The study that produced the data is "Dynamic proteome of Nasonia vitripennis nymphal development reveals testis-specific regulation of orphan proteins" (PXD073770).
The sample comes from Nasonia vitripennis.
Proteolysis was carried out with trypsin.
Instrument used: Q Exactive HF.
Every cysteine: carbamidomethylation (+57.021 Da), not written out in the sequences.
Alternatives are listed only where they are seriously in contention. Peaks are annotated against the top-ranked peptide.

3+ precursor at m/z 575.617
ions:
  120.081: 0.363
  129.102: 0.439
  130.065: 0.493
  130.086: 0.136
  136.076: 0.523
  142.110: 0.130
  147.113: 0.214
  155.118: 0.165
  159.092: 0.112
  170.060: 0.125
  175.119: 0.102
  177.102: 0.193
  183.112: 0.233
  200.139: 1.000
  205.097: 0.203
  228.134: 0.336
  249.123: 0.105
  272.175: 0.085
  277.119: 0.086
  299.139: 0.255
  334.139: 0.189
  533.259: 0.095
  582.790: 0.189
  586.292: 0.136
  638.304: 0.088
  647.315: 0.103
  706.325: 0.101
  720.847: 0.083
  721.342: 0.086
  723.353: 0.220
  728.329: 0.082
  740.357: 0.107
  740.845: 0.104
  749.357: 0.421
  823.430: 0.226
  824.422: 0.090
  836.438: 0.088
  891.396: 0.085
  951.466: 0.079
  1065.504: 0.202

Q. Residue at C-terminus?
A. Lysine [K].

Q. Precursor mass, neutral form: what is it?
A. 1723.829 Da. Working: subtract the proton mass 1.00728 from the m/z, then multiply by 3.

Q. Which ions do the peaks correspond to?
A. y1 (147.113), y5 (586.292), y6 (723.353), y7 (836.438), y8 (951.466), y9 (1065.504), y9^2 (533.259), y10^2 (582.790), y11^2 (647.315), y12^2 (720.847), y13^2 (749.357), b2 (228.134), b13^2 (721.342), y1-H2O (129.102), y1-NH3 (130.086), y6-NH3 (706.325), y11-H2O^2 (638.304), y13-H2O^2 (740.357), y13-NH3^2 (740.845), a2 (200.139), GF-CO internal (177.102), GF internal (205.097), FE-CO internal (249.123), FE internal (277.119), GFE internal (334.139), Imm-F (120.081)

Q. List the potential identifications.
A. NLGFEVNDLHNSTHK, probability 0.99

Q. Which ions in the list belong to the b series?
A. b2 and b13.

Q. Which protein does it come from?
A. Caspase-1 (100115867, A0A7M7GET5), residues 77 to 91.